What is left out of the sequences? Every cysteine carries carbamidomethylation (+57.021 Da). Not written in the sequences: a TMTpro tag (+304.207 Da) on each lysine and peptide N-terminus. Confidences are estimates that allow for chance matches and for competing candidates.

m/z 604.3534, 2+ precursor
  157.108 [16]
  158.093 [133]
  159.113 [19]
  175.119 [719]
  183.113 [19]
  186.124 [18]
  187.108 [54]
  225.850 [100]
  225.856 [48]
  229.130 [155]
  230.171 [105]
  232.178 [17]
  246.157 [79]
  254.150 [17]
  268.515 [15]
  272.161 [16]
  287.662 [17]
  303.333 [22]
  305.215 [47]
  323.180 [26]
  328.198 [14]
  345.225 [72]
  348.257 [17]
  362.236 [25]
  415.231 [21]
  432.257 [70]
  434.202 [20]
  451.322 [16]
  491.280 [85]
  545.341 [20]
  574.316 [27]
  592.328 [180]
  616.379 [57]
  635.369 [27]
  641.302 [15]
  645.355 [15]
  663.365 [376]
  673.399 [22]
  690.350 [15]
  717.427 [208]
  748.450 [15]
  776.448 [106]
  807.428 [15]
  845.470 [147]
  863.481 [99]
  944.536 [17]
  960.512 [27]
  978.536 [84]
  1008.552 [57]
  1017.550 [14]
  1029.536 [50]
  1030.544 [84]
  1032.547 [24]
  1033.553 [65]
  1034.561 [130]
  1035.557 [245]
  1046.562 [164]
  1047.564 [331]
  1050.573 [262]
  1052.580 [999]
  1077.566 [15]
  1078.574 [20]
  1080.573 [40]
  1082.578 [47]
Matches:
  GETALSVAR - 0.99
PTMs: only the fixed ones; Formula: C45[13C]7H91N13[15N]2O17; Theoretical neutral mass: 1206.6893 Da; Share of listed intensity explained: 47%; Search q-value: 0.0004; Protein: Oxaloacetate tautomerase Fahd2a, mitochondrial (Fahd2a, B2RYW9); Protein's organism: Rattus norvegicus; Observed mass: 1206.692 Da
What each peak is: 157.108: y_1-18, 158.093: y_1-17, 159.113: int. SV-28, 175.119: y_1, 187.108: int. SV, 229.130: y_2-17, 246.157: y_2, 254.150: int. ALS-18, 272.161: int. ALS, 305.215: intact tag, 328.198: y_3-17, 345.225: y_3, 362.236: b_1, 415.231: y_4-17, 432.257: y_4, 491.280: b_2, 545.341: y_5, 574.316: b_3-18, 592.328: b_3, 616.379: y_6, 635.369: a_4, 645.355: b_4-18, 663.365: b_4, 717.427: y_7, 748.450: a_5, 776.448: b_5, 845.470: b_6-18, 863.481: b_6, 944.536: b_7-18

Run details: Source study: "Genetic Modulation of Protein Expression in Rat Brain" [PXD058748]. Sample organism: Rattus norvegicus. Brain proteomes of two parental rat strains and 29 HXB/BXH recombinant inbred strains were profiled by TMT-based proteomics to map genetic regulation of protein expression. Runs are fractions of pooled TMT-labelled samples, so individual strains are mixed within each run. Whole brain lysed in urea, Lys-C and trypsin digestion, 11-plex or 16-plex TMT labelling, offline basic reversed-phase fractionation, acidic LC-MS/MS on Orbitrap Fusion. Recorded for this sample: material: whole brain. Digestion protease: trypsin. Note that the data were acquired on Orbitrap Fusion with HCD fragmentation.